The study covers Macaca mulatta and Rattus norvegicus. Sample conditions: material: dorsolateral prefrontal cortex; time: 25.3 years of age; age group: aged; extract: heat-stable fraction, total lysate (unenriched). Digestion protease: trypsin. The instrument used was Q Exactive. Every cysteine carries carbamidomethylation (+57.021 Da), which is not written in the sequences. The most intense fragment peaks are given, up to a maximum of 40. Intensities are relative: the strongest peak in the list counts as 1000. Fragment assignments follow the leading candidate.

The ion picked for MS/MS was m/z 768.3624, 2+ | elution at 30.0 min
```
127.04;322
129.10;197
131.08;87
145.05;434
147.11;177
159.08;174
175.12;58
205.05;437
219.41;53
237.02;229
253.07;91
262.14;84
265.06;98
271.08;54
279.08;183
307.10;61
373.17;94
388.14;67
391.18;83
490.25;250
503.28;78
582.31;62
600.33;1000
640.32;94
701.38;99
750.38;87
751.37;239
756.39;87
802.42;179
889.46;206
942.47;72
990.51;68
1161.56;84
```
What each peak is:
y1 +K: 147.11
y5: 503.28
y6 +P: 600.33
y7 +T: 701.38
y8 +T: 802.42
y9 +S: 889.46
y10 +T: 990.51
y12 +GN: 1161.56
b2 +SA: 159.08
y1-H2O: 129.10
y6-H2O: 582.31
a2: 131.08
int(TDGN): 388.14
int(TSTT): 391.18
Interpretation: SATDGNTSTTPPTSAK, secure
Precursor mass error: -0.6 ppm
Explained intensity: 46%
Cleavages seen: 9 of 15
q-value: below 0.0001